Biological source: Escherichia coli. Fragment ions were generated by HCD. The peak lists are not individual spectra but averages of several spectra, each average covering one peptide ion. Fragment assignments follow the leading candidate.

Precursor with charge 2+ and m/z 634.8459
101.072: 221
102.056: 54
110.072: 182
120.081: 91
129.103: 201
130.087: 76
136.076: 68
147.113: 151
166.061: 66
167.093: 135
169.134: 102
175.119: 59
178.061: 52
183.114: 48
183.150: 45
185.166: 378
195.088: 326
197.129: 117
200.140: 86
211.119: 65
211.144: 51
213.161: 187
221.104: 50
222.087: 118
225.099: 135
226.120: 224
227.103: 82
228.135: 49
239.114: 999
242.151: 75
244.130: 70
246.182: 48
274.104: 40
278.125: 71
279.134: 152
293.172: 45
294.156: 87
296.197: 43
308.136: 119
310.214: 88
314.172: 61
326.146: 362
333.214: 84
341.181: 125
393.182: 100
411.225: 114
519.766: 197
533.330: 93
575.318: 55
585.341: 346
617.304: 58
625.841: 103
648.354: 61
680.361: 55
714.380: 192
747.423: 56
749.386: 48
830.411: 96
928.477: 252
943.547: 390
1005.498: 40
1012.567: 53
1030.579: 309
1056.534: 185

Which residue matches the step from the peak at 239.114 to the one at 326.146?
Difference 87.032, in line with serine (S) (residue mass 87.032).

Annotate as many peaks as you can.
110.072 -> imm H | 129.103 -> y1-H2O | 130.087 -> y1-NH3 | 147.113 -> y1 | 211.119 -> a2 | 221.104 -> b2-H2O | 239.114 -> b2 | 246.182 -> y2 | 296.197 -> internal PVV | 308.136 -> b3-H2O | 314.172 -> internal VVD | 326.146 -> b3 | 333.214 -> y3 | 411.225 -> internal PVVD | 533.330 -> y5 | 575.318 -> y11-H2O++ | 625.841 -> p-H2O++ | 648.354 -> y6 | 747.423 -> y7 | 943.547 -> y9 | 1005.498 -> b10-H2O | 1012.567 -> y10-H2O | 1030.579 -> y10

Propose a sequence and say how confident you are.
THSPVVDSISVK (very strong, 99%)

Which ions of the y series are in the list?
y1, y2, y3, y5, y6, y7, y9 and y10.

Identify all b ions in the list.
b2 and b3.

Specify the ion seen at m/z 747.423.
m/z 747.423 is y7: the last 7 residues (VDSISVK), charge 1+.

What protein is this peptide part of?
Large ribosomal subunit protein bL19 (rplS, P0A7K6), residues 76 to 87.